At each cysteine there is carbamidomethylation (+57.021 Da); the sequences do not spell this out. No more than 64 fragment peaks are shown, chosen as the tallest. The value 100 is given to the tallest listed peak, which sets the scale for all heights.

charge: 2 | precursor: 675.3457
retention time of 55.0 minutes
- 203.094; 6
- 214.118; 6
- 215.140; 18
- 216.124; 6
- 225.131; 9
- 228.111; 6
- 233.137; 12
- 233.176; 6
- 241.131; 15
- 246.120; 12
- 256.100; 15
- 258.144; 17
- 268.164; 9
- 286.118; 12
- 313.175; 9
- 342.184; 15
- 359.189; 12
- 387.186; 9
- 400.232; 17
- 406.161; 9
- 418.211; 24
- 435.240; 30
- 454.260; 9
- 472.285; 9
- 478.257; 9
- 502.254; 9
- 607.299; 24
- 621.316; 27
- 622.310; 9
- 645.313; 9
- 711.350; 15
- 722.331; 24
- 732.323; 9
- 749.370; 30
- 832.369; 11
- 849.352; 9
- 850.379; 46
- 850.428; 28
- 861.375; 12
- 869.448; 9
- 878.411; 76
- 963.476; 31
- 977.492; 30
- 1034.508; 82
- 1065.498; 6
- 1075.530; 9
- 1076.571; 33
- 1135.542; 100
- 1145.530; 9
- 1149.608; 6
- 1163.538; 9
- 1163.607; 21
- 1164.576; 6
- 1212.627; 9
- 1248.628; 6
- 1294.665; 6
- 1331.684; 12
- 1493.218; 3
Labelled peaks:
435.240 → y3 +PYR
621.316 → y4 +W
749.370 → y5 +Q
878.411 → y6 +E
977.492 → y7 +V
1034.508 → y8 +G
1135.542 → y9 +T
1248.628 → y10 +L
215.140 → b2 +TL
472.285 → b5 +TGV
418.211 → y3-NH3
861.375 → y6-NH3
454.260 → b5-H2O
258.144 → TGV internal
387.186 → TGVE internal
Peptide matches:
#1 TLTGVEQWPYR (confidence 99%)
Calculated mass: 1348.6776 Da; Precursor error: -0.5 ppm; Matched intensity: 47%; Bonds covered: 8 of 10; Measured neutral mass: 1348.677 Da; Order not shown by the fragments: P9-R11

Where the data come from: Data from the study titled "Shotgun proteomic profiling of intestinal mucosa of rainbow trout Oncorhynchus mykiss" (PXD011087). The sample was obtained from Oncorhynchus mykiss. Recorded for this sample: material: posterior intestinal mucosa; treatment: Yersinia ruckeri biotype 1 (CSF007-82) bath exposure; time: 3 days post exposure; extract: FASP tryptic digest. Proteins were cut into peptides with trypsin. Note that the instrument was TripleTOF 5600.